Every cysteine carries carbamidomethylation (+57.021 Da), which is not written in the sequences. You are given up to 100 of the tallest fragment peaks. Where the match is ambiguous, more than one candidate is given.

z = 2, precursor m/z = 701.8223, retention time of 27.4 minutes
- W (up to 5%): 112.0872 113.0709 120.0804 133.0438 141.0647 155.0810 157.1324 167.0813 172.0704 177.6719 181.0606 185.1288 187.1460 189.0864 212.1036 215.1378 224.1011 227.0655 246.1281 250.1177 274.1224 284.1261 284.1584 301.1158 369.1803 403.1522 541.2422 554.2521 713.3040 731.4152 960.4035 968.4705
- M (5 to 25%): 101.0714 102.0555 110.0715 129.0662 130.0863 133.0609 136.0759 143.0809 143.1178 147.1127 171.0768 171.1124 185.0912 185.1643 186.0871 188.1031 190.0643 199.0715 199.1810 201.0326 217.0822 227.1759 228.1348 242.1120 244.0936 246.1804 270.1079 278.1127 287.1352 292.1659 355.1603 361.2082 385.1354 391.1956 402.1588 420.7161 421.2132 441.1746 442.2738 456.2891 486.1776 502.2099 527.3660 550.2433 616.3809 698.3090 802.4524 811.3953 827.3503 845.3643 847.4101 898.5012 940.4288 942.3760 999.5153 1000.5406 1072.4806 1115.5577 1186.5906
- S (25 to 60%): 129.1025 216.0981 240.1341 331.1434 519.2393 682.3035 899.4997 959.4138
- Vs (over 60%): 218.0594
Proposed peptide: GCLINYYKEEN (firm, 99%)
Mods: only the fixed ones | Monoisotopic mass: 1401.6235 Da | Precursor mass error: +4.7 ppm | Cleavages seen: 7 of 10 | Protein: Aconitase domain protein (ANACAC_01202, B0MCB1) | Taxon: Anaerostipes caccae | Order taken from the database: G1-C2, K8-E10
Ion assignments: b2 (218.0594); b3 (331.1434); y7 (959.4138); y4 (519.2393); y5 (682.3035); y1 (133.0609); a2 (190.0643); imm(Y) (136.0759); y6 (845.3643); internal NYY (441.1746); y6-H2O (827.3503); y8 (1072.4806); y7-NH3 (942.3760); y4-NH3 (502.2099); imm(E) (102.0555); y2-H2O (244.0936); internal INY (391.1956); imm(C(cam)) (133.0438); b5-NH3 (541.2422)

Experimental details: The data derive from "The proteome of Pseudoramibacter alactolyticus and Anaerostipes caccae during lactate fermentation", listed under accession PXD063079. The study's record names Anaerostipes caccae and Pseudoramibacter alactolyticus. Proteomics of the chain-elongating bacteria Pseudoramibacter alactolyticus and Anaerostipes caccae grown on lactate with added acetate. For P. alactolyticus, the effect of leaving out acetate on the soluble proteome was also tested by comparing cultures grown on lactate with and without acetate. Sample details: material: cells; time: mid-exponential phase. The protease used was trypsin. Mass spectrometer: Q Exactive. Fragmentation method: HCD.